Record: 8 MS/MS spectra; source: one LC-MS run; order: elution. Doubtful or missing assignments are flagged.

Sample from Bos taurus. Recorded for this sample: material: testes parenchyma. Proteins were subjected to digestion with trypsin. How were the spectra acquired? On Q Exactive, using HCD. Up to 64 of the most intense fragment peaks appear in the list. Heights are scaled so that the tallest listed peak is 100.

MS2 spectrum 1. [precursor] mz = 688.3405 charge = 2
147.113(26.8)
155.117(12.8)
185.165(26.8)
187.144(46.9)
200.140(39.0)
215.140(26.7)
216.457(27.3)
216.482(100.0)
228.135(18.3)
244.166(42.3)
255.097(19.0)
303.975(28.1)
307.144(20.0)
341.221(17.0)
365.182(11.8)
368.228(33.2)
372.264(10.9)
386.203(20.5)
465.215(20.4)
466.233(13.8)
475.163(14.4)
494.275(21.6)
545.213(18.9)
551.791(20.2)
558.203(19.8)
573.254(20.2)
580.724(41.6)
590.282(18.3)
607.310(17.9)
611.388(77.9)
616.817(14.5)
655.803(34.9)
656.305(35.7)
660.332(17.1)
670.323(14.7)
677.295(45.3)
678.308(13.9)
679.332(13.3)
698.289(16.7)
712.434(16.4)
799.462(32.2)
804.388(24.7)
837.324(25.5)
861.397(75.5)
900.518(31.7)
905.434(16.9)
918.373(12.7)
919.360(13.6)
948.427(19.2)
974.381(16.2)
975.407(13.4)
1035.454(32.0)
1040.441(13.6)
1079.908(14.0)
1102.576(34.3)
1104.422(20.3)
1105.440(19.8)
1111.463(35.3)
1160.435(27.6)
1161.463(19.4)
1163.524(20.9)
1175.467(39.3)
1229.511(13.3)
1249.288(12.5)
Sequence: IVQSSPSSPSSDGK (strong, 90%)
What each peak is:
m/z 861.397: y9
m/z 1035.454: y11
m/z 185.165: a2
m/z 147.113: y1
m/z 1163.524: y12
m/z 573.254: y6-NH3
m/z 948.427: y10
m/z 590.282: y6
m/z 341.221: b3
m/z 679.332: prec-H2O 2+

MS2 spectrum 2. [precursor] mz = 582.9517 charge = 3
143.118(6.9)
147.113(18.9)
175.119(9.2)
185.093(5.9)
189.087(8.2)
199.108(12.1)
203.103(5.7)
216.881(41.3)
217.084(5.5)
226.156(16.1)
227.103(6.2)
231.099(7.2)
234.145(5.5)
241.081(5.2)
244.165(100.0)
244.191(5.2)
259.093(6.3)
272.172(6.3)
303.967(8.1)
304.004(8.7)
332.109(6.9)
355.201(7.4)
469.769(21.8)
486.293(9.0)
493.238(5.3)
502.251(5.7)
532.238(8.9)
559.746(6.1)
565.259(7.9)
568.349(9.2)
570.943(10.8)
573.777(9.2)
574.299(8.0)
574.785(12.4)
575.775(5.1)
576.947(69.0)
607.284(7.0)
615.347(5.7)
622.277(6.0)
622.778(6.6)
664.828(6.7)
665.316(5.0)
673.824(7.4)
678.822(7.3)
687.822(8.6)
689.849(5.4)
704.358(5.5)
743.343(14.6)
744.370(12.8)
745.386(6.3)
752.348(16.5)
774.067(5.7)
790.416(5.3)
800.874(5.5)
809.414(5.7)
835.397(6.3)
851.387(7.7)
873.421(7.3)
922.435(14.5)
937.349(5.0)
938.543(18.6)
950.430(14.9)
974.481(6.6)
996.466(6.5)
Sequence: ETERKETEEELEPK (very strong, 99%)
What each peak is:
m/z 244.165: y2
m/z 576.947: prec-H2O 3+
m/z 147.113: y1
m/z 752.348: b12 2+
m/z 226.156: y2-H2O
m/z 743.343: b12-H2O 2+
m/z 744.370: y6
m/z 199.108: int EP-CO
m/z 486.293: y4
m/z 687.822: b11 2+
m/z 355.201: y3-H2O
m/z 678.822: b11-H2O 2+
m/z 873.421: y7
m/z 231.099: b2
m/z 974.481: y8
m/z 622.778: b10-NH3 2+
m/z 259.093: int EE
m/z 227.103: int EP
m/z 622.277: b10-H2O 2+
m/z 203.103: a2
m/z 809.414: y13 2+
m/z 800.874: b13 2+
m/z 493.238: b8-H2O 2+
m/z 241.081: int EE-H2O

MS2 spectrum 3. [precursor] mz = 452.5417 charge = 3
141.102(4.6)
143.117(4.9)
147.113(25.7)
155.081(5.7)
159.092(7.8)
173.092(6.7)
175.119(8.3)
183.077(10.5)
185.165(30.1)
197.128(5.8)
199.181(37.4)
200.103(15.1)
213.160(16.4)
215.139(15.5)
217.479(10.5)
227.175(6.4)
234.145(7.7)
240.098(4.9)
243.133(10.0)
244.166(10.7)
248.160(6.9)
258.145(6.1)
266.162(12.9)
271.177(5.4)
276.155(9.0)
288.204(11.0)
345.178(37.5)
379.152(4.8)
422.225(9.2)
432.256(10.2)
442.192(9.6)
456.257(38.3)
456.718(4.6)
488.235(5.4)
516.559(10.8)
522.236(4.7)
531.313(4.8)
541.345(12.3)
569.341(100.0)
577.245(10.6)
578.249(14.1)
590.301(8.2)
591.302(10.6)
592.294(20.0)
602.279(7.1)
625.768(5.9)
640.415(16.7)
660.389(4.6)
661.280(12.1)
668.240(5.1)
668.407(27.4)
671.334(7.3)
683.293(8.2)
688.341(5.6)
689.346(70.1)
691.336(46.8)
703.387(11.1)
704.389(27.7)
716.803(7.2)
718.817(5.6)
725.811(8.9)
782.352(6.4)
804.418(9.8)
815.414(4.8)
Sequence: EQWTKYEEDK (strong, 90%)
What each peak is:
m/z 147.113: y1
m/z 683.293: y5
m/z 159.092: immonium W
m/z 240.098: b2-H2O
m/z 456.718: y7 2+

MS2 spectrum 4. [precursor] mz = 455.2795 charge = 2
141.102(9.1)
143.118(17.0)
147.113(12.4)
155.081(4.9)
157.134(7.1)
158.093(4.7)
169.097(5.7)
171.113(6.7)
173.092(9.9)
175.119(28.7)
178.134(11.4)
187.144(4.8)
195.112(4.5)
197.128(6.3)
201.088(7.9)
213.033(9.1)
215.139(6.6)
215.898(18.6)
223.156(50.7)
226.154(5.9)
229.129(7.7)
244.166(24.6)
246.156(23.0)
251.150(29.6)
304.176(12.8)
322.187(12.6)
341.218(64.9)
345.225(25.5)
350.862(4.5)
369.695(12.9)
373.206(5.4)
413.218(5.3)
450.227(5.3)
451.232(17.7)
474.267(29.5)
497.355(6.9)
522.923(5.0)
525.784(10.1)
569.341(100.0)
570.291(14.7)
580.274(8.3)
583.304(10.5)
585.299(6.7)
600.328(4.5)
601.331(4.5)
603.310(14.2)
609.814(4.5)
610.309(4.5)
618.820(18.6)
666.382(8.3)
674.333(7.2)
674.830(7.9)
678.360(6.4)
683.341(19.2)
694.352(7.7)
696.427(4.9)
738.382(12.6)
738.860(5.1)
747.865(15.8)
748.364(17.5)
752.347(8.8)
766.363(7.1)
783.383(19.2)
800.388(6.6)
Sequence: ERLGLPPK (moderate, 80%)
What each peak is:
m/z 569.341: b5
m/z 341.218: y3
m/z 244.166: y2
m/z 147.113: y1
m/z 226.154: y2-H2O
Probable second peptide in the scan: HIAEEADRKYEEVAR, charge 4, m/z 454.73; its peaks: y1 175.119, y2 246.156, b2 251.150, b3 322.187, y3 345.225, b4 451.232, y4 474.267, b5 580.274, y5 603.310

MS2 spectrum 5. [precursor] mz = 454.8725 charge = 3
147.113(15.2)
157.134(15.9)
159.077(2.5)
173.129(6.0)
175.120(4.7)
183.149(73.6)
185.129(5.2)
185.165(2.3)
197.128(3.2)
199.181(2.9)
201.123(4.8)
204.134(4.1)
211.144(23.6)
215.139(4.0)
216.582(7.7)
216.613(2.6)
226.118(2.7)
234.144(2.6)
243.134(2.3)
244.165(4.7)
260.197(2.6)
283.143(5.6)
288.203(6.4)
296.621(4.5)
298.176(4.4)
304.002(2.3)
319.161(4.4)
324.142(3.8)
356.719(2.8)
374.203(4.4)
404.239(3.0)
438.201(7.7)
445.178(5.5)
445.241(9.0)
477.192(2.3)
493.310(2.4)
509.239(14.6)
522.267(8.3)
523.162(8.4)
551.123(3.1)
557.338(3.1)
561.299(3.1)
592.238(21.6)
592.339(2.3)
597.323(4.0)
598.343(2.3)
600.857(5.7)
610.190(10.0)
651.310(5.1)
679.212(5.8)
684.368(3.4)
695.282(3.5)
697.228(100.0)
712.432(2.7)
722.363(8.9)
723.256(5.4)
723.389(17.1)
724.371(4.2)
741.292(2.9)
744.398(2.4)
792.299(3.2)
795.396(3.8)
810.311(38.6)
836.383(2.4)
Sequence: EDLHDMLASM[Oxidation]GK (strong, 90%)
What each peak is:
m/z 592.238: b5-H2O
m/z 147.113: y1
m/z 509.239: y5
m/z 445.241: y5-CH4SO
m/z 438.201: y4
m/z 296.621: b5-H2O 2+
m/z 374.203: y4-CH4SO
m/z 204.134: y2
m/z 741.292: b6

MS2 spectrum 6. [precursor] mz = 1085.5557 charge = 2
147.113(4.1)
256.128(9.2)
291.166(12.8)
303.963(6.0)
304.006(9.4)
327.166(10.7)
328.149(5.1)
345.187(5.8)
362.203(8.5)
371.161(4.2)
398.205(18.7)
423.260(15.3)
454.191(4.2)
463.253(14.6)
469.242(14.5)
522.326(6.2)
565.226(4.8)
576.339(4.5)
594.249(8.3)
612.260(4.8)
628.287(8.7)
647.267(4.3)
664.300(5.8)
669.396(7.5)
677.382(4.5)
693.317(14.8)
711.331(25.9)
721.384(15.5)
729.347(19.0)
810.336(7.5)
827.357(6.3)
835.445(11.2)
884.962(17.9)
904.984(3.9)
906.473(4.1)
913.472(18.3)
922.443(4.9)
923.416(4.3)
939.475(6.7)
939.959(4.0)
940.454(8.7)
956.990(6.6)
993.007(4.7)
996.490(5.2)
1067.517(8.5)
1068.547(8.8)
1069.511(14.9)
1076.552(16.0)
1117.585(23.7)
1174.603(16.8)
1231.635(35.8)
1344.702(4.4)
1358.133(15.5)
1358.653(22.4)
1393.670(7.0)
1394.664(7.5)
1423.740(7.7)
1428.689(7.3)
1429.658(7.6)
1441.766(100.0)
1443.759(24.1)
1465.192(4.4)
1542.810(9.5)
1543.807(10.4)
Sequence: VSASGPETPLGGPGGASATLTAGSK (very strong, 99%)
What each peak is:
m/z 1441.766: y17
m/z 1231.635: y15
m/z 711.331: b8-H2O
m/z 1117.585: y13
m/z 729.347: b8
m/z 913.472: y21 2+
m/z 884.962: y20 2+
m/z 1174.603: y14
m/z 1076.552: prec-H2O 2+
m/z 721.384: y17 2+
m/z 463.253: y5
m/z 291.166: y3
m/z 835.445: y9
m/z 327.166: b4-H2O
m/z 1543.807: y18 isotope
m/z 1542.810: y18
m/z 628.287: b7
m/z 362.203: y4
m/z 1423.740: y17-H2O
m/z 939.475: b10
m/z 956.990: y22 2+
m/z 996.490: b11
m/z 328.149: int PET
m/z 576.339: y6
m/z 677.382: y7
m/z 1344.702: y16
m/z 906.473: y10
m/z 147.113: y1

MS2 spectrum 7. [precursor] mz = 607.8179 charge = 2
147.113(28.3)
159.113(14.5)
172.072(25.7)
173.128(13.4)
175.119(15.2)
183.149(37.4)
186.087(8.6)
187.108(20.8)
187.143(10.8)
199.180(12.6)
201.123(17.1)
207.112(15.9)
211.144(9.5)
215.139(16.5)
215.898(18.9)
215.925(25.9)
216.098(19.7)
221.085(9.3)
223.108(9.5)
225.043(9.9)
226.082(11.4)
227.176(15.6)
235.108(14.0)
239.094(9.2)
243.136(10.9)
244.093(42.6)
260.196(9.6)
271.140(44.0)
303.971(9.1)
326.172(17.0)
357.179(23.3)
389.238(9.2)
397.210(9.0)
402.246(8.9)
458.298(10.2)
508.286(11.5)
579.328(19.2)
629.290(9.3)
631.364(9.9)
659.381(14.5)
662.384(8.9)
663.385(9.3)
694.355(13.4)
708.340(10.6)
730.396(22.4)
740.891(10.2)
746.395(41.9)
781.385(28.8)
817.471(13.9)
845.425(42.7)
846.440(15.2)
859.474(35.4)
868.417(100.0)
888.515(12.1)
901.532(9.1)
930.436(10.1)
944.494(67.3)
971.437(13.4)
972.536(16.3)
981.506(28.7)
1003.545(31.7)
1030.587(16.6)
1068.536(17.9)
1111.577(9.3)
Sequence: NGVVDAWAGVAR (very strong, 99%)
What each peak is:
m/z 944.494: y9
m/z 271.140: b3
m/z 845.425: y8
m/z 172.072: b2
m/z 730.396: y7
m/z 175.119: y1
m/z 402.246: y4

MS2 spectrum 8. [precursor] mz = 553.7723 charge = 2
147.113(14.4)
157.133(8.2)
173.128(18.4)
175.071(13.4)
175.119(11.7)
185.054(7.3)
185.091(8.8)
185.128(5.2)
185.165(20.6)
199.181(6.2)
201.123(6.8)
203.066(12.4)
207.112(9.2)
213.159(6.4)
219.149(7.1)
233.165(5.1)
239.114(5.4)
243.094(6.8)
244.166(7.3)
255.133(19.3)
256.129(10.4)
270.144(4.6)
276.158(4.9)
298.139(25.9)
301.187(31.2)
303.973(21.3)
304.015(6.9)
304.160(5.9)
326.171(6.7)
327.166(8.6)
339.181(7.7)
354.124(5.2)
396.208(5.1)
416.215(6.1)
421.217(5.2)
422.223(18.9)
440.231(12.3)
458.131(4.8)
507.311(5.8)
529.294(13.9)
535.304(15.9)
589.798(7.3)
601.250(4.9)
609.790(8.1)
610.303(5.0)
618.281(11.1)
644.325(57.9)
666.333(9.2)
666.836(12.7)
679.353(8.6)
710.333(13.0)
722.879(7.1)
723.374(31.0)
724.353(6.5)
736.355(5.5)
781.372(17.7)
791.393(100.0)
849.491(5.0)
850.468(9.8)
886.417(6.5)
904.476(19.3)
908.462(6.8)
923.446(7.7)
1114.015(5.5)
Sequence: DSLFDIDGPK (very strong, 99%)
What each peak is:
m/z 791.393: y7
m/z 644.325: y6
m/z 301.187: y3
m/z 298.139: b3-H2O
m/z 904.476: y8
m/z 147.113: y1
m/z 529.294: y5
m/z 175.071: a2
m/z 203.066: b2
m/z 185.054: b2-H2O
m/z 244.166: y2
m/z 416.215: y4